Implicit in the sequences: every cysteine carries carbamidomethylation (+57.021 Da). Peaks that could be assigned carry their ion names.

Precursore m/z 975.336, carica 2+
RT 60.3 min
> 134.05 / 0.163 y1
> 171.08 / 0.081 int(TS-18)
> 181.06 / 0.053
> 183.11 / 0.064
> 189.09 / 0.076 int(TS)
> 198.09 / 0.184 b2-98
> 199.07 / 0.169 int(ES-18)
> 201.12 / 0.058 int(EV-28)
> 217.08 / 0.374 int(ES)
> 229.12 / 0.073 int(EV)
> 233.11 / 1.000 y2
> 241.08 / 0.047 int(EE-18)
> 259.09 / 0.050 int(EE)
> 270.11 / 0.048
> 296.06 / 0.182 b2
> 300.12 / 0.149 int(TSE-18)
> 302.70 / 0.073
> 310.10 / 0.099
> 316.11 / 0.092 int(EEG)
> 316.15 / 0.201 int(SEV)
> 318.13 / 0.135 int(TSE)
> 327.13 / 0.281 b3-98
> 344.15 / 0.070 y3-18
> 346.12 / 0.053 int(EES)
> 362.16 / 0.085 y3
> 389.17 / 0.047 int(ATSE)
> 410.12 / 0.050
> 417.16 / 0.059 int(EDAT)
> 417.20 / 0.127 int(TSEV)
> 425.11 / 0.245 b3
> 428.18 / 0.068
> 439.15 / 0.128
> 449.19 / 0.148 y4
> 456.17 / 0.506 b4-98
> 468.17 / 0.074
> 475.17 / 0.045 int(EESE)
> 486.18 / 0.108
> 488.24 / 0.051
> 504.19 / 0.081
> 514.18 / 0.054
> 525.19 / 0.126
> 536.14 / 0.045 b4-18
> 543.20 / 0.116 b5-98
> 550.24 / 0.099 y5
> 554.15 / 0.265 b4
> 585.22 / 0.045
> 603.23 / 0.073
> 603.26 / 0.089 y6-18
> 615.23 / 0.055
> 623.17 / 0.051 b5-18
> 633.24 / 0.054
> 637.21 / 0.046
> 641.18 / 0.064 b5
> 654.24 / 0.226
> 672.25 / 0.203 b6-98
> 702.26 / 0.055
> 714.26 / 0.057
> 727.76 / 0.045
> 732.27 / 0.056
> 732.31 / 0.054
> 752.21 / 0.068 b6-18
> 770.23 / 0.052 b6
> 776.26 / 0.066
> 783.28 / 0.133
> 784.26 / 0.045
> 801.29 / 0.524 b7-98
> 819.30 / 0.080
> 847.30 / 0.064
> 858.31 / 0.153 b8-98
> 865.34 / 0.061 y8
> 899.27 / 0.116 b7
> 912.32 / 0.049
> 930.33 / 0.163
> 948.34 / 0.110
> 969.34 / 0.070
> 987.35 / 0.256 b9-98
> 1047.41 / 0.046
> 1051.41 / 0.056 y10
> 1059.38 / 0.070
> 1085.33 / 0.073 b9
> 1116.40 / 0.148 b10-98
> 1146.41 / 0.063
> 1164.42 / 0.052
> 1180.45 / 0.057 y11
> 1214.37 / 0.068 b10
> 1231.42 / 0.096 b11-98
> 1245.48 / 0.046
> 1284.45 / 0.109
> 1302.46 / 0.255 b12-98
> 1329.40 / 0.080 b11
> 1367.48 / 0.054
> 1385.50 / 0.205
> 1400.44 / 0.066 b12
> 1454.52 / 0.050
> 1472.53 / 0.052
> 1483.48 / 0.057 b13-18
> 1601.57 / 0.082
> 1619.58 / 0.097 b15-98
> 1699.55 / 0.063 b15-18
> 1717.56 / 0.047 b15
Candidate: S[+79.9663]QEESEEGEEDATSEVD
Confidence: secure, 99%
Modified residues: phosphorylation on S1
Molecular formula: C71H109N18O44P
Explained intensity: 70%
Bonds covered: 14 of 16
Cleavage: one end was not made by the enzyme
Order not fixed by the main ion series: S1-Q2, G8-E9

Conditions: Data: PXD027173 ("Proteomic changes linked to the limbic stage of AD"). Sample: Homo sapiens. Postmortem brain regions affected in the limbic stage of Alzheimer's disease (Braak III-IV) were compared with control brains by global proteomics, acetylation stoichiometry and phosphoproteomics. The regions are total hippocampus, CA1, entorhinal cortex and perirhinal cortex. Only 7 runs are deposited here, all from Alzheimer's disease tissue, mostly phosphoproteome runs. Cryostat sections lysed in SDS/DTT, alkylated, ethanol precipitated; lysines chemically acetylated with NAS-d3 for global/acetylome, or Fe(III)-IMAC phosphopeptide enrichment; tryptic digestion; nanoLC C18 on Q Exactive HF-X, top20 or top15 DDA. Proteins were digested with trypsin. Fragmentation used: HCD.